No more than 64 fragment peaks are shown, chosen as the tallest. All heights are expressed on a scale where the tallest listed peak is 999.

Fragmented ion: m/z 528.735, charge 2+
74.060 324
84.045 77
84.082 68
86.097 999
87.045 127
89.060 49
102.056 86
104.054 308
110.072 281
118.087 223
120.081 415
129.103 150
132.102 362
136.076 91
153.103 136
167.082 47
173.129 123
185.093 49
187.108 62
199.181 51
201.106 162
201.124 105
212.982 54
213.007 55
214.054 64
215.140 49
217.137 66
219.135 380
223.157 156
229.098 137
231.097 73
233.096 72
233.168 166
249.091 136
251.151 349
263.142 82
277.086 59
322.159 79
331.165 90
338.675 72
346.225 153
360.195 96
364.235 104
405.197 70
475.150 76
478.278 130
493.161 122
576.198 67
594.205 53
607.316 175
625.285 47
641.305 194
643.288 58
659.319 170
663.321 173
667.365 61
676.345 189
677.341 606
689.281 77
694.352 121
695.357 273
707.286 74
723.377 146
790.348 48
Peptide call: TM(ox)EDTLMTV
How sure: very high, 99%
Alternative assignments: nothing close
Monoisotopic mass: 1055.4515 Da | Share of listed intensity explained: 32% | Neutral mass: 1055.455 Da | Order not shown by the fragments: T1-M2, E3-D4
Marked peaks: a1 at 74.06 | imm(E-H2O) at 84.05 | imm(L/I) at 86.10 | imm(E) at 102.06 | imm(M) at 104.05 | y1 at 118.09 | b2-CH4SO at 185.09 | y2-H2O at 201.12 | y2 at 219.14 | b2 at 249.09 | b4-H2O at 475.15 | b4 at 493.16 | b5-H2O at 576.20 | b5 at 594.21 | b6-H2O at 689.28 | b6 at 707.29

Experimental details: Sample: Homo sapiens. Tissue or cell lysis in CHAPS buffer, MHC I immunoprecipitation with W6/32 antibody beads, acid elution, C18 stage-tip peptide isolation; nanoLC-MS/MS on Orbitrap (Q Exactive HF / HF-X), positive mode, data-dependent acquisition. Experimental condition: extract: MHC class I immunoprecipitated peptides. The workflow contained no protease digestion step.